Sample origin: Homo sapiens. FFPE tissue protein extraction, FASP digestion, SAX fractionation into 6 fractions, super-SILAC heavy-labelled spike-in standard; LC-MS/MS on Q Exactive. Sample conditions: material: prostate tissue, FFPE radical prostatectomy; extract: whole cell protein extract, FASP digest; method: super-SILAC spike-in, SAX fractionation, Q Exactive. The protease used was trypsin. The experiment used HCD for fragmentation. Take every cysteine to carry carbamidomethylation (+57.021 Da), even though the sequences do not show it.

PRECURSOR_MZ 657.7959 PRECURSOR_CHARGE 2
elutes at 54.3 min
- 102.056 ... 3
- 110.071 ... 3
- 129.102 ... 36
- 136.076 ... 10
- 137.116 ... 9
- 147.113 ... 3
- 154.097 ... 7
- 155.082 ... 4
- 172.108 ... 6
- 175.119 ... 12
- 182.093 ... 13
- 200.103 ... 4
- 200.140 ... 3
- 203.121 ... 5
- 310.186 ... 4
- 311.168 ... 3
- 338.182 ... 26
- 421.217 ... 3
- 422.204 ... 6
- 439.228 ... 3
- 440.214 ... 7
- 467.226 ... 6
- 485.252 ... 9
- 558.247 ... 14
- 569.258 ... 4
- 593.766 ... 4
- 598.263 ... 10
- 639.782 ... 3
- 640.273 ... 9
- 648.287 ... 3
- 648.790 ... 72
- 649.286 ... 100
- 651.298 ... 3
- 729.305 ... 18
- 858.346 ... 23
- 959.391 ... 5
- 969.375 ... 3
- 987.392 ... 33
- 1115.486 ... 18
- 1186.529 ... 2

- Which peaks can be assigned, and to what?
  102.056 imm(E)
136.076 imm(Y)
172.108 a2
175.119 y1
182.093 b2-H2O
200.103 b2
200.140 int AK
310.186 b3-H2O
311.168 b3-NH3
338.182 y2
439.228 b4-H2O
440.214 b4-NH3
467.226 y3
558.247 y8 2+
569.258 b5-NH3
593.766 y9 2+
598.263 y4
648.790 p-H2O 2+
649.286 p-NH3 2+
729.305 y5
858.346 y6
959.391 b8-H2O
969.375 y7-H2O
987.392 y7
1115.486 y8
1186.529 y9

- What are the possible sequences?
    QAKQ(+0.98)EMMEYR	high, 99%

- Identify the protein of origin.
  Desmin (DES, P17661), residues 316 to 325.

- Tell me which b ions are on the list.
  b2.

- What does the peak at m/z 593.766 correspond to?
  Peak m/z 593.766 -> y9 2+: the last 9 residues (AKQEMMEYR), charge 2+.